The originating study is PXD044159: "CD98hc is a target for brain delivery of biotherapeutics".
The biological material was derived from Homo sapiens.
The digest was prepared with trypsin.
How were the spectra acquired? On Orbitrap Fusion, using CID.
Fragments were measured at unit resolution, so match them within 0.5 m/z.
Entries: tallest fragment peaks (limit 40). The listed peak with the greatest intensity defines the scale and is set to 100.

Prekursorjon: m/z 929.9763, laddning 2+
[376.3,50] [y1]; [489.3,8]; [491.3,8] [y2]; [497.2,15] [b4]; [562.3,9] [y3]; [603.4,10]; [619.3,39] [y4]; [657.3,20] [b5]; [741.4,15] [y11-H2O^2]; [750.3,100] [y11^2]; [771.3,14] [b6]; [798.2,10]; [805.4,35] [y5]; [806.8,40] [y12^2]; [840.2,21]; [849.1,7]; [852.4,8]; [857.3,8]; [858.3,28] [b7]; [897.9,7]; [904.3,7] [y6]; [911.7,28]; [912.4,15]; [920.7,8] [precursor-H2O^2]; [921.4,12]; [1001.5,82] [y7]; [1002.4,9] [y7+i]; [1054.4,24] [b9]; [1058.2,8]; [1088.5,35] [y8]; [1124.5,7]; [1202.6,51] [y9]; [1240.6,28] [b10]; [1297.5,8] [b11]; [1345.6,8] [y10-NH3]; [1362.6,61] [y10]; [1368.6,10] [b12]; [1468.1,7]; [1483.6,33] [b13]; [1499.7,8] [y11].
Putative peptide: FVIHC[Carbamidomethyl]NSPVWGADK[TMT6plex], very strong, 99%
PTMs: carbamidomethylation on C5 and a TMT 6/10/11-plex tag on K14; Elemental formula: C82[13C]4H128N21[15N]O22S; Matched intensity: 83%; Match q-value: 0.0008; From protein: Core histone macro-H2A.1 (MACROH2A1, O75367); Observed mass: 1857.938 Da; Stretches of unproven order: F1-V2